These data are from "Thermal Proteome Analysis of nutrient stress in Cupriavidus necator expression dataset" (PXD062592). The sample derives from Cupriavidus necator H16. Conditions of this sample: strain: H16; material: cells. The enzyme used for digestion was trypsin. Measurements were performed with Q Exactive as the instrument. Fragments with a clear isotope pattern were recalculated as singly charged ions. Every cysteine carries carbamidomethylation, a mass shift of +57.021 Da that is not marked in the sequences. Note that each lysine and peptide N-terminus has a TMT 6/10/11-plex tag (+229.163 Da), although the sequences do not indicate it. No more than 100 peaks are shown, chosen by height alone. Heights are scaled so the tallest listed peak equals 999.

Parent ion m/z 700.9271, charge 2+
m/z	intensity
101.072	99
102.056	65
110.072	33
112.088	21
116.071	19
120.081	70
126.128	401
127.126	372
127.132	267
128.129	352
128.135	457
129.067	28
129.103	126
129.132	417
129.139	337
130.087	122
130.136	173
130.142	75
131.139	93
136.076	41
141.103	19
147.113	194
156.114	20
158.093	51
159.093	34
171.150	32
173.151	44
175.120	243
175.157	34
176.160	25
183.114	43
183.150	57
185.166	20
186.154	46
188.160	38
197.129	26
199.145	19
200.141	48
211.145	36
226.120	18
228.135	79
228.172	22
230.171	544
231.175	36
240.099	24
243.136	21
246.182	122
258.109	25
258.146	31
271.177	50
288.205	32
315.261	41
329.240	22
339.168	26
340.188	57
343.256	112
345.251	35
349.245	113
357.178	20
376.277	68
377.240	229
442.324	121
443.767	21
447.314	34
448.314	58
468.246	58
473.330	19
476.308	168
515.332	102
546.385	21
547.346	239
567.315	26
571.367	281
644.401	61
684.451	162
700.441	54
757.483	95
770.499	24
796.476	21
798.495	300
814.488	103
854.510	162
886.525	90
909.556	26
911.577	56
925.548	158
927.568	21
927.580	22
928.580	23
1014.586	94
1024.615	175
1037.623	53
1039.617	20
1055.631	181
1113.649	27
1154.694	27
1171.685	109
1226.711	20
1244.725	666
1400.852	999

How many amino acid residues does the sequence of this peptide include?
Number of residues: 10.

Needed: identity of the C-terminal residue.
That is arginine (R).

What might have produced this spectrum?
FVAPIEQVIR - firm

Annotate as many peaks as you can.
imm. Q 101.072 | imm. E 102.056 | imm. R-NH3 112.088 | imm. F 120.081 | reporter 126.128 | reporter 127.126 | reporter 127.132 | reporter 128.129 | reporter 128.135 | reporter 129.132 | reporter 129.139 | reporter 130.136 | reporter 130.142 | reporter 131.139 | y1-NH3 158.093 | y1 175.120 | whole tag 230.171 | whole tag isotope 231.175 | y2-NH3 271.177 | y2 288.205 | internal EQV-H2O 339.168 | internal PIE 340.188 | a1 349.245 | internal EQV 357.178 | b1 377.240 | a2 448.314 | internal PIEQ 468.246 | b2 476.308 | y4 515.332 | b3 547.346 | internal PIEQV 567.315 | b4 644.401 | b5 757.483 | y7 854.510 | b6 886.525 | y8 925.548 | b7 1014.586 | y9 1024.615 | b8 1113.649 | precursor 1400.852

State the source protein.
Nitrogen regulatory protein PII (glnK, Q0KEV0), residues 92 to 101.

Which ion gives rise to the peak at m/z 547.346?
It is b3 at m/z 547.346: the first 3 residues (FVA), charge 1+.

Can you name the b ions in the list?
b1, b2, b3, b4, b5, b6, b7 and b8.